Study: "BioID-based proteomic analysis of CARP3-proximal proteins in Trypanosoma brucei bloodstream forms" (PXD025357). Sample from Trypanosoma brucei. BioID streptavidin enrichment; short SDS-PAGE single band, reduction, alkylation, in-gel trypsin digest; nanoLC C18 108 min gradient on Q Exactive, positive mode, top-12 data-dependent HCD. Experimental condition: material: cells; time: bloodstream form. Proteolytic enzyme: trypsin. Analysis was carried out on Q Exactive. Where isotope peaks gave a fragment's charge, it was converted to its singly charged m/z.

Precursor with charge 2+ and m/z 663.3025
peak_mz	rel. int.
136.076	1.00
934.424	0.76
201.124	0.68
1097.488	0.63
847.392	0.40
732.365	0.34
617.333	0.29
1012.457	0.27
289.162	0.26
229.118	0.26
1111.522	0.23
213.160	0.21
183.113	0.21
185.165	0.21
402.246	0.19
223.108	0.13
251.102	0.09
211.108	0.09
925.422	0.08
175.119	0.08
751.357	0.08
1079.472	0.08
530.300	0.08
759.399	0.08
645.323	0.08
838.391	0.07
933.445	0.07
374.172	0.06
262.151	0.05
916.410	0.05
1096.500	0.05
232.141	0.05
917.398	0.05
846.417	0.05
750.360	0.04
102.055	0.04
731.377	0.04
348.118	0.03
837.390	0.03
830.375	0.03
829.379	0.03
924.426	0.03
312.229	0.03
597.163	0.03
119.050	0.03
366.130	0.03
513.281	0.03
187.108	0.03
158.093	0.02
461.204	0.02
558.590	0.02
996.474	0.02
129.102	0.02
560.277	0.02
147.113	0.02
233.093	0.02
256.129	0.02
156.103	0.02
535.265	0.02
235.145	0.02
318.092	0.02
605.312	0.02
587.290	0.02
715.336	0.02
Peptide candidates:
  DIYPGM(+15.99)HYASR: probable, 90%
PTMs: oxidation on M6
Chemical formula: C58H84N16O18S
Calculated mass: 1324.5870 Da
Error: +2.6 ppm
Matched intensity: 47%
Bonds covered: 4 of 10
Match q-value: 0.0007
Precursor neutral mass: 1324.590 Da
Peak annotations:
imm. Y 136.076
y1-NH3 158.093
y1 175.119
a2 201.124
b2-H2O 211.108
b2 229.118
y2 262.151
b3-H2O 374.172
y8-H2O 916.410
y8-NH3 917.398
y8 934.424
y9-H2O 1079.472
y9 1097.488